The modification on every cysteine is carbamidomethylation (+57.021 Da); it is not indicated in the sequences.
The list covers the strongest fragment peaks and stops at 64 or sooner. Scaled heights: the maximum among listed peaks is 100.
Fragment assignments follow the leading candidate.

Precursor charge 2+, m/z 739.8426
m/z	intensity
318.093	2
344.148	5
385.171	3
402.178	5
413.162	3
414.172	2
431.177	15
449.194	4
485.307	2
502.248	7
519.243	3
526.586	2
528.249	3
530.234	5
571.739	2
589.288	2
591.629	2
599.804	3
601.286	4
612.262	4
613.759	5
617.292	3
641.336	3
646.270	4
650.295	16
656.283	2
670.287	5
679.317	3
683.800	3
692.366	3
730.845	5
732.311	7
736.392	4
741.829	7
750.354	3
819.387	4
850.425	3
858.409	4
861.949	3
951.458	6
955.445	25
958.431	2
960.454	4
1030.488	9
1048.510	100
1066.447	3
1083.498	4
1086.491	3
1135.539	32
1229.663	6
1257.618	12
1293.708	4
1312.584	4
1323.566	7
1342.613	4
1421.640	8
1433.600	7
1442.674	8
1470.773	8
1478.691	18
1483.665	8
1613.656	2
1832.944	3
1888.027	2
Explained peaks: b3 (344.148), b4-H2O (413.162), b4 (431.177), y5 (519.243), b6-NH3 (612.262), y6 (650.295), parent-H2O++ (730.845), y8 (850.425), y9 (951.458), y10-H2O (1030.488), y10 (1048.510), y11 (1135.539)
Peptide call: N(deam)DLSPTTVMSEGAR
Certainty: 80%
Other candidates: something else - 20%
Precursor neutral mass: 1477.671 Da

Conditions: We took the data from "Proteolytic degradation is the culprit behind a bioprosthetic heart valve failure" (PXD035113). Species sampled: Homo sapiens. For digestion, trypsin was used. The mass spectrometer used for acquisition was maXis.